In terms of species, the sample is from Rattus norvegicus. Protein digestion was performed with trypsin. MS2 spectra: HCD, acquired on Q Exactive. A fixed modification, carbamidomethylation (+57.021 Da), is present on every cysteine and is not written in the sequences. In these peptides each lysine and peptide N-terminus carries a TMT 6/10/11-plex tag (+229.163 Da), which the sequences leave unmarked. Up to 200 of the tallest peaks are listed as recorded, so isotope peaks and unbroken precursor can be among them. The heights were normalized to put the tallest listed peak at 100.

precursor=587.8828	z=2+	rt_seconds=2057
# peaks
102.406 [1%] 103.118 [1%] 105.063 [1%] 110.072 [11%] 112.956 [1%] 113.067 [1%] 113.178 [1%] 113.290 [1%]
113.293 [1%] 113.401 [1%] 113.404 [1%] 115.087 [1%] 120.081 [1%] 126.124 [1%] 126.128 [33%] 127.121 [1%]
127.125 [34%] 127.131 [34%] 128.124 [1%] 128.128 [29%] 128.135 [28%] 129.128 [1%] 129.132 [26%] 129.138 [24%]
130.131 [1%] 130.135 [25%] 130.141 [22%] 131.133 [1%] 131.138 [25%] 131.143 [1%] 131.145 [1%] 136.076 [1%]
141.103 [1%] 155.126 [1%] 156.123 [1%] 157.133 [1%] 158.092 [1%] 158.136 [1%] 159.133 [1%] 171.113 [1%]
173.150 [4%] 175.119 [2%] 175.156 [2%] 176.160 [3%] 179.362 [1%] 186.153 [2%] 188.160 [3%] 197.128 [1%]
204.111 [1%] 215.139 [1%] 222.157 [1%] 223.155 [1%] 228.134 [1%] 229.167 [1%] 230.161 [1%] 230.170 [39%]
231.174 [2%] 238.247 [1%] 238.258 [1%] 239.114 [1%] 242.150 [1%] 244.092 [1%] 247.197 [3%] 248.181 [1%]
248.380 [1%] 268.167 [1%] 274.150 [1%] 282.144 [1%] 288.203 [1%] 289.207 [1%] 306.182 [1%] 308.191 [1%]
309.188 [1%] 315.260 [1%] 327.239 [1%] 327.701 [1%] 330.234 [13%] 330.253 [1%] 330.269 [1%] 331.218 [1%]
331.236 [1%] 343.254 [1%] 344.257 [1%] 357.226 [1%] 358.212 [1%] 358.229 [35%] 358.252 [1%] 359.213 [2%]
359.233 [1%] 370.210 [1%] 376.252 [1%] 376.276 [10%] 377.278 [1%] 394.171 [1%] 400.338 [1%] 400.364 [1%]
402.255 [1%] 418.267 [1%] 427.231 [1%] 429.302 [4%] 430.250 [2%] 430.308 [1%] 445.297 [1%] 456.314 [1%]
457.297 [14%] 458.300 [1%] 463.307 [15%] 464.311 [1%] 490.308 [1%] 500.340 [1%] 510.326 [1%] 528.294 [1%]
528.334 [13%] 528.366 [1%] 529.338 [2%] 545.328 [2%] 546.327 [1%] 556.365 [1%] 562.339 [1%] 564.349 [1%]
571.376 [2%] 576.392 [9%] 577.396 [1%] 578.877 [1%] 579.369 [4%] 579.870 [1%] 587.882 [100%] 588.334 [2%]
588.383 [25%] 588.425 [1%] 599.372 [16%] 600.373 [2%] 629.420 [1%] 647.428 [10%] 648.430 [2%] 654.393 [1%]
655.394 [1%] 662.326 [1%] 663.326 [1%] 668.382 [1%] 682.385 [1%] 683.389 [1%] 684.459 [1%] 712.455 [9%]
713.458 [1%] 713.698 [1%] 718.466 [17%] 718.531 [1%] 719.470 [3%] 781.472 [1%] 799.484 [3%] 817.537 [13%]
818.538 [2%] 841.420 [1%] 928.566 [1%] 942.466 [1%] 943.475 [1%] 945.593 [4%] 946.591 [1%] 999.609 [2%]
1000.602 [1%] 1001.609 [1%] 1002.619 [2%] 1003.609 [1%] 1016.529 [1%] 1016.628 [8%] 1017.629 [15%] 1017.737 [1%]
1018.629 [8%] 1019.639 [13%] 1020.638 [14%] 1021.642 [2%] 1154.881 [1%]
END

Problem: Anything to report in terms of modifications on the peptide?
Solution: None to report.

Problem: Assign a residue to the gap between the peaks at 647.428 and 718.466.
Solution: Gap of 71.038 observed, consistent with residue mass 71.037 for alanine (A).

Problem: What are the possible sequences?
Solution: QVAALSK
Reliability: almost certain

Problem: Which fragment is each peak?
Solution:
126.12  tag reporter
126.13  tag reporter
127.12  tag reporter
127.13  tag reporter
127.13  tag reporter
128.12  tag reporter
128.13  tag reporter
128.14  tag reporter
129.13  tag reporter
129.13  tag reporter
129.14  tag reporter
130.13  tag reporter
130.14  tag reporter
130.14  tag reporter
131.13  tag reporter
131.14  tag reporter
131.14  tag reporter
131.15  tag reporter
171.11  internal VA
230.17  intact tag
231.17  intact tag isotope
242.15  internal VAA
330.23  a1
358.23  b1
359.23  b1 isotope
376.28  y1
377.28  y1 isotope
429.30  a2
430.31  a2 isotope
445.30  y2-H2O
457.30  b2
458.30  b2 isotope
463.31  y2
464.31  y2 isotope
500.34  a3
510.33  b3-H2O
528.33  b3
529.34  b3 isotope
571.38  a4
576.39  y3
577.40  y3 isotope
578.88  p-H2O(2+)
579.37  p-NH3(2+)
579.87  p-NH3(2+) isotope
587.88  p(2+)
588.38  p(2+) isotope
599.37  b4
600.37  b4 isotope
629.42  y4-H2O
647.43  y4
648.43  y4 isotope
684.46  a5
712.46  b5
713.46  b5 isotope
718.47  y5
719.47  y5 isotope
781.47  b6-H2O
799.48  b6
817.54  y6
818.54  y6 isotope

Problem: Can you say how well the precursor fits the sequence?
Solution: The calculated value is m/z 587.8816, and the resulting error is +2.0 ppm.

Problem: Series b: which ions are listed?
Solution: b1, b2, b3, b4, b5 and b6.

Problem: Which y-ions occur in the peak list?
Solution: y1, y2, y3, y4, y5 and y6.

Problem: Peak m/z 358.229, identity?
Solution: m/z 358.229 = b1; the first residue (Q), charge 1+.